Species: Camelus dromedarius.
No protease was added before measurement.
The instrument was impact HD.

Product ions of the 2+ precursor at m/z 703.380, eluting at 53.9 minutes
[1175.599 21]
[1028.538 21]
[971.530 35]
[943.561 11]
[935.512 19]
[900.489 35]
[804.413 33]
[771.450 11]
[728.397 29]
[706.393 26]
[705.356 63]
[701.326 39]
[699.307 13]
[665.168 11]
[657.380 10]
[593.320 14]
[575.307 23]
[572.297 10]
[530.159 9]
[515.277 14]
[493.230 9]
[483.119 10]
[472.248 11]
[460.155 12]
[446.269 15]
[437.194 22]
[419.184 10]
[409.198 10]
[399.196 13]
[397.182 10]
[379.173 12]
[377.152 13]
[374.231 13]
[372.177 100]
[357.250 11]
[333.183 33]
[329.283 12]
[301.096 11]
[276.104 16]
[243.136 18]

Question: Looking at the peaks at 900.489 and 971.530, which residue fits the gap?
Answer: Spacing 71.041 -> alanine (A), residue mass 71.037.

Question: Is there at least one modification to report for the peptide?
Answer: Yes, this peptide carries acetylation on the N-terminus and oxidation on M11.

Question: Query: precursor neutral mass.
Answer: Taking the proton mass 1.00728 off the m/z and then multiplying by 2 gives 1404.745 Da.

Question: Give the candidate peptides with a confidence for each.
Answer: [Acetyl]-SLEVTRATAGM[Oxidation]VL (99%)

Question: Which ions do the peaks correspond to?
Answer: 372.177 -> b3, 971.530 -> b9, 900.489 -> b8, 728.397 -> b6, 1175.599 -> b11, 1028.538 -> b10, 935.512 -> y9, 243.136 -> b2, 276.104 -> int AGM[Oxidation], 377.152 -> int TAGM[Oxidation], 572.297 -> b5

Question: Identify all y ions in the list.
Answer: y9.

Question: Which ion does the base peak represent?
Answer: What appears at m/z 372.177 is b3, namely the first 3 residues (SLE), charge 1+.

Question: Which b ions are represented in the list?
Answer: b2, b3, b5, b6, b8, b9, b10 and b11.